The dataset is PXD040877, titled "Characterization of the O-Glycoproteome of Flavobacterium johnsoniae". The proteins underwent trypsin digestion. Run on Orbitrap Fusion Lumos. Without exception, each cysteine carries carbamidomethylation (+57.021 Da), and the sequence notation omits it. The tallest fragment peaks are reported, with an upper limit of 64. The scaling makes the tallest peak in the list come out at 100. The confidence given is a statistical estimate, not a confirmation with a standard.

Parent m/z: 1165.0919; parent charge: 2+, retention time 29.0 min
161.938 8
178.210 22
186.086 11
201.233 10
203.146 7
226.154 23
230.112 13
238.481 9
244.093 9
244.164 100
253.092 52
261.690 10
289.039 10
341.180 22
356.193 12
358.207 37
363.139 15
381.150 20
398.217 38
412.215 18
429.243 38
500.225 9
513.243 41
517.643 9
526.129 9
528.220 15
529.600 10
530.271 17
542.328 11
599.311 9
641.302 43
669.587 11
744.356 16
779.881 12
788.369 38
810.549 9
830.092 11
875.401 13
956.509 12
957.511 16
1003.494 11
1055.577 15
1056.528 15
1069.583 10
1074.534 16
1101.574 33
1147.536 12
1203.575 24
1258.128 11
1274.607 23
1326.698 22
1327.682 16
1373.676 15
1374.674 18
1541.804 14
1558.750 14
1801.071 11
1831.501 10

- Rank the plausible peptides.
  FLHDQFSKAEAVNATQIANPK [99%]

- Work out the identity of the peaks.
  244.16,y2
253.09,HD internal
641.30,b5
513.24,b4
429.24,y4
788.37,b6
398.22,b3
358.21,y3
1203.58,b10
1274.61,b11
226.15,y2-H2O
1326.70,y13
341.18,y3-NH3
381.15,HDQ internal
1374.67,b12 isotope
412.22,y4-NH3
1074.53,b9
1056.53,b9-H2O
1055.58,y10
1373.68,b12
528.22,HDQF internal
1558.75,b14
230.11,TQ internal
875.40,b7
779.88,b14^2+
956.51,y9
356.19,AVNA internal
186.09,NA internal
1003.49,b8
542.33,y5
244.09,DQ internal

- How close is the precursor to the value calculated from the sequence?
  Calculation gives m/z 1165.1004, hence an error of -7.3 ppm.